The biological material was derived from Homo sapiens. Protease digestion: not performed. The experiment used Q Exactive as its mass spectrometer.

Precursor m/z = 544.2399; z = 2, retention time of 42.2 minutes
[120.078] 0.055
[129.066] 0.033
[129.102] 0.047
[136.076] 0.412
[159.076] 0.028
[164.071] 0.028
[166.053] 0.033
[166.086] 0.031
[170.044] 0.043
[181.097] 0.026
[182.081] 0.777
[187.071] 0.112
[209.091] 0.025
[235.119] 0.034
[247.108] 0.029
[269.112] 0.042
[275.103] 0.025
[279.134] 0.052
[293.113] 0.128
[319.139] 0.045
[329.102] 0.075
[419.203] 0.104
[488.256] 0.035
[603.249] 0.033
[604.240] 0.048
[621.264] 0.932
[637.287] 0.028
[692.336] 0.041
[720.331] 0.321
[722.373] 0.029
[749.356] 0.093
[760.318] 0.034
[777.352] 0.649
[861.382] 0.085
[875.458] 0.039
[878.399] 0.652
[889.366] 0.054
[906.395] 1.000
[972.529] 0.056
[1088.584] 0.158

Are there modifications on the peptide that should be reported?
The answer is no.

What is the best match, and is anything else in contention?
RFDSDVGEY (0.99)

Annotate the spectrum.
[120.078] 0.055 [unknown]
[129.066] 0.033 [unknown]
[129.102] 0.047 [unknown]
[136.076] 0.412 [imm(Y)]
[159.076] 0.028 [int(GE-CO)]
[164.071] 0.028 [y1-H2O]
[166.053] 0.033 [unknown]
[166.086] 0.031 [unknown]
[170.044] 0.043 [unknown]
[181.097] 0.026 [unknown]
[182.081] 0.777 [y1]
[187.071] 0.112 [int(GE)]
[209.091] 0.025 [unknown]
[235.119] 0.034 [unknown]
[247.108] 0.029 [unknown]
[269.112] 0.042 [unknown]
[275.103] 0.025 [unknown]
[279.134] 0.052 [unknown]
[293.113] 0.128 [y2-H2O]
[319.139] 0.045 [unknown]
[329.102] 0.075 [unknown]
[419.203] 0.104 [b3]
[488.256] 0.035 [unknown]
[603.249] 0.033 [b5-H2O]
[604.240] 0.048 [b5-NH3]
[621.264] 0.932 [b5]
[637.287] 0.028 [unknown]
[692.336] 0.041 [a6]
[720.331] 0.321 [b6]
[722.373] 0.029 [unknown]
[749.356] 0.093 [a7]
[760.318] 0.034 [unknown]
[777.352] 0.649 [b7]
[861.382] 0.085 [unknown]
[875.458] 0.039 [unknown]
[878.399] 0.652 [a8]
[889.366] 0.054 [b8-NH3]
[906.395] 1.000 [b8]
[972.529] 0.056 [unknown]
[1088.584] 0.158 [unknown]

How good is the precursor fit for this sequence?
Against the calculated m/z of 544.2382, the error is +3.2 ppm.

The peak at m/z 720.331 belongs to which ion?
Identity of m/z 720.331: b6 - the first 6 residues (RFDSDV), charge 1+.

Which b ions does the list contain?
b3, b5, b6, b7 and b8.